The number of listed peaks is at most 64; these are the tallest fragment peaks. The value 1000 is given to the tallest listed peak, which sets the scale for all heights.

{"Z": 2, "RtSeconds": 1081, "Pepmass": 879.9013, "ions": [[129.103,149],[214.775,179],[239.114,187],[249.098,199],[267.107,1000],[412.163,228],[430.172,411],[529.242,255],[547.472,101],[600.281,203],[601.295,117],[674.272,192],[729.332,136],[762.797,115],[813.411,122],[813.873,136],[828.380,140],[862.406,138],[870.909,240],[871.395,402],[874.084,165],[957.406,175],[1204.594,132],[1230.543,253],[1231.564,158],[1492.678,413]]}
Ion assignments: 267.107 is b2 | 1492.678 is y13 | 430.172 is b3 | 871.395 is parent-NH3 2+ | 529.242 is b4 | 1230.543 is y11 | 870.909 is parent-H2O 2+ | 412.163 is b3-H2O | 600.281 is b5 | 249.098 is b2-H2O | 674.272 is y6 | 239.114 is a2 | 957.406 is b8 | 1231.564 is y11 isotope | 828.380 is b7 | 729.332 is b6 | 1204.594 is b10-H2O | 813.411 is b14 2+ | 601.295 is b5 isotope
Match: HEYVAEVEKHSSQTD (99%)
Elemental formula: C74H111N21O29; Precursor mass error: +1.4 ppm; Matched intensity: 83%; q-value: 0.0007; From protein: Hematopoietic lineage cell-specific protein (HCLS1, P14317); Protein's organism: Homo sapiens; Precursor neutral mass: 1757.788 Da

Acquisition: Sample species: Homo sapiens. Sample conditions: material: blood serum; clinical group: healthy; extract: endogenous peptides (below 10 kDa ultrafiltrate, C18 desalted). The peptides were not produced by a protease digestion step. For these measurements the instrument was Q Exactive HF.